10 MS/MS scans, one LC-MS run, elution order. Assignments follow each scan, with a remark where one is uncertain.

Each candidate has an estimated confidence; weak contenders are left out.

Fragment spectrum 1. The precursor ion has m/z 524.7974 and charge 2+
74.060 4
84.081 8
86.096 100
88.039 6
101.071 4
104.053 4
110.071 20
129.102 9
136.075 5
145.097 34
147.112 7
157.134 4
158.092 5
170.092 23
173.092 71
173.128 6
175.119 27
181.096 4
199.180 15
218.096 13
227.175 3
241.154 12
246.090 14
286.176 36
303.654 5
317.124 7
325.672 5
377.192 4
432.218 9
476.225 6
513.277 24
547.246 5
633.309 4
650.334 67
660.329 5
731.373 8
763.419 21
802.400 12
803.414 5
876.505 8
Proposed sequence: TALIHD[Dehydrated]GLAR
How sure: high, 85%
Mods: dehydration on D6
Calculated monoisotopic mass: 1047.5825 Da
Protein: Small ribosomal subunit protein eS12 (RPS12, P25398)
Location: 24-33
Organism: Homo sapiens
Fragment annotation: 175.119 [y1+], 513.277 [y5+], 650.334 [y6+], 325.672 [y6++], 763.419 [y7+], 876.505 [y8+], 173.092 [b2+], 286.176 [b3+], 158.092 [y1-NH3+], 633.309 [y6-NH3+], 74.060 [a1+], 145.097 [a2+], 199.180 [internal LI-CO], 227.175 [internal LI], 86.096 [L/I immonium], 110.071 [H immonium]

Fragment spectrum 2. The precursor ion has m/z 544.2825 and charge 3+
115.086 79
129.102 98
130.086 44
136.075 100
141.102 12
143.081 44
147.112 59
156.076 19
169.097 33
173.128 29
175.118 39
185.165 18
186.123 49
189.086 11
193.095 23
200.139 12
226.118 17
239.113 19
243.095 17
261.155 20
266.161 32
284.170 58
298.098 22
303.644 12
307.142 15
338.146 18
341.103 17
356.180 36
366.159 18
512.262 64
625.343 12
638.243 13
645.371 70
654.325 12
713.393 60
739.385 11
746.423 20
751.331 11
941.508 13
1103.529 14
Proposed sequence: AASLK[Carbamidomethyl]SNYNLPMHK
How sure: moderate, 70%
Fragment annotation: 147.112 [y1+], 284.170 [y2+], 512.262 [y4+], 625.343 [y5+], 739.385 [y6+], 1103.529 [y9+], 143.081 [b2+], 129.102 [y1-H2O+], 130.086 [y1-NH3+], 266.161 [y2-H2O+], 115.086 [a2+], 366.159 [internal PMH], 136.075 [Y immonium]

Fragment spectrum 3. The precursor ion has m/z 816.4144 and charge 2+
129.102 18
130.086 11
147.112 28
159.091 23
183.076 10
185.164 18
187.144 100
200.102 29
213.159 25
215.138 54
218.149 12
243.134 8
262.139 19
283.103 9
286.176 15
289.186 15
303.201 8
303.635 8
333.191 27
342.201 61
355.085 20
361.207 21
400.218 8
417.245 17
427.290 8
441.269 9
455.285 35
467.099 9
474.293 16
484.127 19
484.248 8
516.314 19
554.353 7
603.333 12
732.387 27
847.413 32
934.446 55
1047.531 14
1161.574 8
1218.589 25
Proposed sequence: TIAQGNLSN[Deamidated]TDVQAAK
How sure: very high, 99%
Mods: deamidation on N9
Calculated monoisotopic mass: 1630.8162 Da
Protein: Cytochrome b-c1 complex subunit 2, mitochondrial (UQCRC2, P22695)
Location: 360-375
Organism: Homo sapiens
Fragment annotation: 147.112 [y1+], 218.149 [y2+], 289.186 [y3+], 417.245 [y4+], 516.314 [y5+], 732.387 [y7+], 847.413 [y8+], 934.446 [y9+], 1047.531 [y10+], 1161.574 [y11+], 1218.589 [y12+], 215.138 [b2+], 286.176 [b3+], 129.102 [y1-H2O+], 130.086 [y1-NH3+], 400.218 [y4-NH3+], 187.144 [a2+], 200.102 [internal AQ]

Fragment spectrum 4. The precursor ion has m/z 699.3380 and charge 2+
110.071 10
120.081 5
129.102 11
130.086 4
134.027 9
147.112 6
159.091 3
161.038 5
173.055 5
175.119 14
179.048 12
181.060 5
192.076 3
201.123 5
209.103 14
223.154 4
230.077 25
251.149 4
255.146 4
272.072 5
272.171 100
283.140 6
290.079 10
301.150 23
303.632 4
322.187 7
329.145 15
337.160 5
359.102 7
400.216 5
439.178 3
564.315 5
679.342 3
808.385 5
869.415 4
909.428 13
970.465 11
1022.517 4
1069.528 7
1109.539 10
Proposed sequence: N[Deamidated]GGVVTTAFYDPR
How sure: high, 95%
Mods: deamidation on N1
Calculated monoisotopic mass: 1396.6623 Da
Protein: Large ribosomal subunit protein uL15m (MRPL15, Q9P015)
Location: 170-182
Organism: Homo sapiens
Fragment annotation: 175.119 [y1+], 272.171 [y2+], 869.415 [y7+], 970.465 [y8+], 1069.528 [y9+], 173.055 [b2+], 230.077 [b3+], 329.145 [b4+], 255.146 [y2-NH3+], 301.150 [a4+], 201.123 [internal VT], 120.081 [F immonium]

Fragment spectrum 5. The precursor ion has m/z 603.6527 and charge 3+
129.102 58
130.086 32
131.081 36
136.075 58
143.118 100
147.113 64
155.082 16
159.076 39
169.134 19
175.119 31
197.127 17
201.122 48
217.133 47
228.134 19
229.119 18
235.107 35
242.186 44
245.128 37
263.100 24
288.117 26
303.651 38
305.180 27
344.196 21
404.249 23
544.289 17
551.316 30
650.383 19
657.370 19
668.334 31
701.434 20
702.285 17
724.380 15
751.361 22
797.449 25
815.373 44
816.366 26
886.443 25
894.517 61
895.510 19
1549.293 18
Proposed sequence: LPREDGM[Oxidation]VPFVFVGTK picked at isotope +1
How sure: very high, 99%
Mods: oxidation on M7
Calculated monoisotopic mass: 1806.9338 Da
Protein: RNA-binding protein FXR1 (FXR1, P51114)
Location: 326-341
Organism: Homo sapiens
Fragment annotation: 147.113 [y1+], 305.180 [y3+], 404.249 [y4+], 551.316 [y5+], 650.383 [y6+], 797.449 [y7+], 894.517 [y8+], 668.334 [b6+], 815.373 [b7+], 129.102 [y1-H2O+], 130.086 [y1-NH3+], 175.119 [b3-H2O++], 344.196 [internal VPF], 702.285 [internal PREDGM[Oxidation]]

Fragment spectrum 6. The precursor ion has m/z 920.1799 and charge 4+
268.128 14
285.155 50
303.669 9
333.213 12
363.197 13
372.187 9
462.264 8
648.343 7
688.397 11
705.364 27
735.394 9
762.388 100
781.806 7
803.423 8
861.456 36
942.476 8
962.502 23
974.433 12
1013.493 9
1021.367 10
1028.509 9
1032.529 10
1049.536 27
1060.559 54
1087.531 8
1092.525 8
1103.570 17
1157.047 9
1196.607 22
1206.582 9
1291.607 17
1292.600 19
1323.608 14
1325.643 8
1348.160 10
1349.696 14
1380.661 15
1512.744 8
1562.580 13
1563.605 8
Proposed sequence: NAVSGSEC[Carbamidomethyl]LLSM[Oxidation]VEEGNPHHYFVATQDQNLSVK picked at isotope +1
How sure: high, 90%
Mods: carbamidomethylation on C8 and oxidation on M12
Calculated monoisotopic mass: 3675.6934 Da
Protein: rRNA-processing protein UTP23 homolog (UTP23, Q9BRU9)
Location: 96-128
Organism: Homo sapiens
Fragment annotation: 333.213 [y3+], 688.397 [y6+], 803.423 [y7+], 1032.529 [y9+], 1103.570 [y10+], 1349.696 [y12+], 942.476 [y16++], 1092.525 [y19++], 1157.047 [y20++], 1206.582 [y21++], 1323.608 [y23++], 285.155 [b3+], 372.187 [b4+], 1291.607 [y23-CH4SO++], 268.128 [b3-NH3+]

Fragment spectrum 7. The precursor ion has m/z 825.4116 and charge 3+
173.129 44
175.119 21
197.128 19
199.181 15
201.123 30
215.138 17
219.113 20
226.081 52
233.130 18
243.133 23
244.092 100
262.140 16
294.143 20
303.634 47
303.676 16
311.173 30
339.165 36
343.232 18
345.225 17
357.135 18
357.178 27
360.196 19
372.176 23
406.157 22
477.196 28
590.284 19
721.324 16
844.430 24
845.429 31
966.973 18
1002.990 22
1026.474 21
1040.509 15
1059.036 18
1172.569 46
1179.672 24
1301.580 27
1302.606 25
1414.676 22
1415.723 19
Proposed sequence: ENIIAFEEIIEPYRLHEDDK picked at isotope +1
How sure: high, 90%
Mods: none
Calculated monoisotopic mass: 2472.2173 Da
Protein: Solute carrier family 12 member 2 (SLC12A2, P55011)
Location: 1099-1118
Organism: Homo sapiens
Fragment annotation: 262.140 [y2+], 1172.569 [y9+], 966.973 [y15++], 1059.036 [y17++], 244.092 [b2+], 357.178 [b3+], 226.081 [b2-H2O+], 339.165 [b3-H2O+], 372.176 [internal EEI], 477.196 [internal AFEE]

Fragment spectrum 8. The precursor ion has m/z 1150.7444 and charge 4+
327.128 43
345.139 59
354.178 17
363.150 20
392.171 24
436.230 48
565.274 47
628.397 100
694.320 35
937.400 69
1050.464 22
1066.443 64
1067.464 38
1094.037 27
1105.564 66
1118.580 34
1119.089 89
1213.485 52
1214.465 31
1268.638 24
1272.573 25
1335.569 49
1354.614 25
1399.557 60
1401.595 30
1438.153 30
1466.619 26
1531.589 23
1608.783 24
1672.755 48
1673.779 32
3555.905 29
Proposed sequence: SSTSPSIINEDVIINGHSHEDDNPFAEYMWM[Oxidation]ENEEEFNR picked at isotope +1
How sure: low, 40%
Competing matches: SSTSPSIINEDVIIN[Deamidated]GHSHEDDNPFAEYMWM[Oxidation]ENEEEFNR - very low, 15%
Deamidation and a 13C precursor both add about 1 Da.
Fragment annotation (first sequence): 436.230 [y3+], 565.274 [y4+], 694.320 [y5+], 937.400 [y7+], 1066.443 [y8+], 1213.485 [y9+], 1399.557 [y10+], 363.150 [b4+], 1067.464 [b29+++], 345.139 [b4-H2O+], 327.128 [internal DNP]

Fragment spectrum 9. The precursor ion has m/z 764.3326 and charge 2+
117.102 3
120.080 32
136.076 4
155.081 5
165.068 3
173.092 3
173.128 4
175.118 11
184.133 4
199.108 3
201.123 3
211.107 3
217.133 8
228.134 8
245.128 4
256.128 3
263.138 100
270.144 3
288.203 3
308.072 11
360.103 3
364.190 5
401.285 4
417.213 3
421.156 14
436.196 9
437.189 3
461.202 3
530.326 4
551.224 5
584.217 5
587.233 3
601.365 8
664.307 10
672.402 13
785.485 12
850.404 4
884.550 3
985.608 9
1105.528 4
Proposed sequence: M[Oxidation]C[Carbamidomethyl]LYFGSAFATPF
How sure: moderate, 80%
Fragment annotation: 263.138 [y2+], 364.190 [y3+], 308.072 [b2+], 421.156 [b3+], 584.217 [b4+], 245.128 [y2-H2O+], 417.213 [y4-H2O+], 155.081 [internal AT-H2O], 173.092 [internal AT], 199.108 [internal TP], 270.144 [internal ATP], 120.080 [F immonium], 136.076 [Y immonium]

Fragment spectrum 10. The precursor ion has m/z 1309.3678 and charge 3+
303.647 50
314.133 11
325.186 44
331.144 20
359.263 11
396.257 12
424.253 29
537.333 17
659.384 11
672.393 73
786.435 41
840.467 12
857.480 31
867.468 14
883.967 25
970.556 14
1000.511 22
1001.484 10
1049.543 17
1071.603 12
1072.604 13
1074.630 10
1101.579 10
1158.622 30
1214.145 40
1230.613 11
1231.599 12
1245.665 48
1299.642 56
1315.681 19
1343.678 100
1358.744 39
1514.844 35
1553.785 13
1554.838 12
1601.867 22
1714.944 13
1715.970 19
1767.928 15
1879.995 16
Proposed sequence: LFIERPEDETLPINVIC[Carbamidomethyl]GILSGVISSTIANPTDVLK picked at isotope +2
How sure: high, 90%
Competing matches: LFIERPEDETLPIN[Deamidated]VIC[Carbamidomethyl]GILSGVISSTIANPTDVLK picked at isotope +1 - very low, 5%
Deamidation and a 13C precursor both add about 1 Da.
Mods: carbamidomethylation on C17
Calculated monoisotopic mass: 3923.0966 Da
Protein: Kidney mitochondrial carrier protein 1 (SLC25A30, Q5SVS4)
Location: 96-131
Organism: Homo sapiens
Fragment annotation (first sequence): 359.263 [y3+], 672.393 [y6+], 786.435 [y7+], 857.480 [y8+], 970.556 [y9+], 1071.603 [y10+], 1158.622 [y11+], 1245.665 [y12+], 1358.744 [y13+], 1514.844 [y15+], 1601.867 [y16+], 1714.944 [y17+], 659.384 [b5+], 1000.511 [b8+], 1230.613 [b10+], 1343.678 [b11+], 883.967 [b15++], 1879.995 [b16+], 867.468 [b7-H2O+], 1315.681 [a11+], 314.133 [internal PTD], 325.186 [internal PIN], 331.144 [internal IC[Carbamidomethyl]G], 424.253 [internal PINV], 1072.604 [y10+ iso1]

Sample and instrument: The study's record names Caenorhabditis elegans and Homo sapiens. The study examines how metazoan cells clear proteins made by stop codon readthrough into the 3′UTR, involving the BAG6 chaperone complex and the ribosome collision sensor GCN1. Proteomics covers affinity pull-downs (GFP-Trap interactome and mRNA pull-down of a YFP reporter) from C. elegans and samples from human HEK293 cells. Digestion of the proteins employed trypsin. For these measurements the instrument was Q Exactive HF and fragmentation was done by HCD.